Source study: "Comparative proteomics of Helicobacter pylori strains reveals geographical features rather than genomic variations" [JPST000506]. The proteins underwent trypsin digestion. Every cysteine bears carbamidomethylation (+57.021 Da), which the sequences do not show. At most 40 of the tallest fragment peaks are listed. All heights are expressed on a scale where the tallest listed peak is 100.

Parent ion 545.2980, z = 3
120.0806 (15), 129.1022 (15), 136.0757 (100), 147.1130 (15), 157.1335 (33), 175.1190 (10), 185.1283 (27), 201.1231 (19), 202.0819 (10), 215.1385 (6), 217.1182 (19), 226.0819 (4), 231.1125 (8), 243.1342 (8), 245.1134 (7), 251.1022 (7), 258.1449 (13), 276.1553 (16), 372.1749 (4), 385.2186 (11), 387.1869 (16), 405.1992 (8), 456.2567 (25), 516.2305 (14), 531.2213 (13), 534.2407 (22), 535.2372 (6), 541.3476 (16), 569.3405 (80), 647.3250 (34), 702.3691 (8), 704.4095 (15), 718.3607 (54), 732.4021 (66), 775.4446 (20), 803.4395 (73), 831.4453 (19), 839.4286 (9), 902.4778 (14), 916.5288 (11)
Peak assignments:
imm Y: 136.0757
b5: 569.3405
b7: 803.4395
b6: 732.4021
y6: 718.3607
y5: 647.3250
int(AL-CO): 157.1335
int(AL): 185.1283
b4: 456.2567
y4: 534.2407
a7: 775.4446
y7: 831.4453
y2: 276.1553
a5: 541.3476
y3-H2O: 387.1869
a6: 704.4095
y1: 147.1130
y1-H2O: 129.1022
y4-H2O: 516.2305
y8: 902.4778
y2-H2O: 258.1449
b3: 385.2186
b8: 916.5288
int(LE): 243.1342
y3: 405.1992
int(LE-CO): 215.1385
y4 isotope: 535.2372
int(LEE): 372.1749
Candidates:
1. RLDALYALALEEEK, firm, 99%
Modified residues: none | Calculated monoisotopic mass: 1632.8723 Da | Share of listed intensity explained: 85% | Bonds covered: 11 of 13 | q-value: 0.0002 | Measured neutral mass: 1632.872 Da | Order not shown by the fragments: R1-D3